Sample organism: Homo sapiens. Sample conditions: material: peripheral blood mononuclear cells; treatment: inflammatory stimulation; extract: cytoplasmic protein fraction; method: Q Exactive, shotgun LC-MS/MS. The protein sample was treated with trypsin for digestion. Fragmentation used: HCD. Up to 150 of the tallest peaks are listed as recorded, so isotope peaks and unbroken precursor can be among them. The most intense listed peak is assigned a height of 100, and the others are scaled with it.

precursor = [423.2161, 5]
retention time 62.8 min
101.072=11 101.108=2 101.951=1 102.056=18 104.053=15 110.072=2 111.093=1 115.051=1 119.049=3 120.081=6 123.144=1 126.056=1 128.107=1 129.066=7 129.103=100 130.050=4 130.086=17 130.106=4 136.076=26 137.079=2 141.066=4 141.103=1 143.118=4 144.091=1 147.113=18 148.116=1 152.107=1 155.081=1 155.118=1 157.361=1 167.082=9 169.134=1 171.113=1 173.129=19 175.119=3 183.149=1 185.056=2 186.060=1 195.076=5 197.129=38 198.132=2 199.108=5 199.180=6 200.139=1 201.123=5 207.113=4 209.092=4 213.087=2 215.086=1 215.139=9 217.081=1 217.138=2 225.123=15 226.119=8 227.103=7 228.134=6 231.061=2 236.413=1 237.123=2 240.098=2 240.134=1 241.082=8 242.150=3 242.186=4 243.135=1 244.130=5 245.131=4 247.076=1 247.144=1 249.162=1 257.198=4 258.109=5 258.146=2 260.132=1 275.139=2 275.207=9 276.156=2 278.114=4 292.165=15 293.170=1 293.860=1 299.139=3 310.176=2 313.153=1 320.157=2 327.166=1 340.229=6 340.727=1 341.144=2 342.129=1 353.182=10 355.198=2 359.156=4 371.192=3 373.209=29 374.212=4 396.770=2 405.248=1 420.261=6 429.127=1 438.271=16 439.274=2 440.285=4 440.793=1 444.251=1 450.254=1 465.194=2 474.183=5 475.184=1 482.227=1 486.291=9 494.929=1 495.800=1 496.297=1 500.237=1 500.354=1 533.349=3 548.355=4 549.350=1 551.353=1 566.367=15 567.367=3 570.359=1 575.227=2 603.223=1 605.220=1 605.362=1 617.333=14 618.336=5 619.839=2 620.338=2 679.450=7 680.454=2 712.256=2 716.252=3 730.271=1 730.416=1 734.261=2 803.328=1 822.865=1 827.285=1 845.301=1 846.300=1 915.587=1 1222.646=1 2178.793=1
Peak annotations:
147.113: y(1) +K
275.207: y(2) +K
438.271: y(3) +Y
566.367: y(4) +K
679.450: y(5) +I
340.229: y(5)²⁺
396.770: y(6)²⁺ +L
440.285: y(7)²⁺ +S
293.860: y(7)³⁺
619.839: y(10)²⁺ +DDE
243.135: b(2) +EL
371.192: b(3) +Q
500.237: b(4) +E
129.103: y(1)-H2O
130.086: y(1)-NH3
257.198: y(2)-H2O
420.261: y(3)-H2O
548.355: y(4)-H2O
495.800: y(8)-H2O²⁺
225.123: b(2)-H2O
353.182: b(3)-H2O
482.227: b(4)-H2O
102.056: a(1)
215.139: a(2)
359.156: int(DKD)
405.248: int(IKY)
474.183: int(DKDD)
101.072: imm(Q)
101.108: imm(K)
104.053: imm(M)
136.076: imm(Y)
130.106: y(1)-H2O isotope
137.079: imm(Y) isotope
148.116: y(1) isotope
439.274: y(3) isotope
475.184: int(DKDD) isotope
496.297: y(8)-H2O²⁺ isotope
567.367: y(4) isotope
620.338: y(10)²⁺ isotope
680.454: y(5) isotope
Match: ELQEMDKDDESLIKYKK (0.99)
Modifications: none | Molecular formula: C91H150N22O33S | Monoisotopic mass: 2111.0456 Da | Precursor mass error: -0.7 ppm | Intensity explained: 50% | Backbone bonds with an ion: 11 of 16 | Taxon: Homo sapiens | Residues the ladder does not order: E1-L2, M5-K7, D8-E10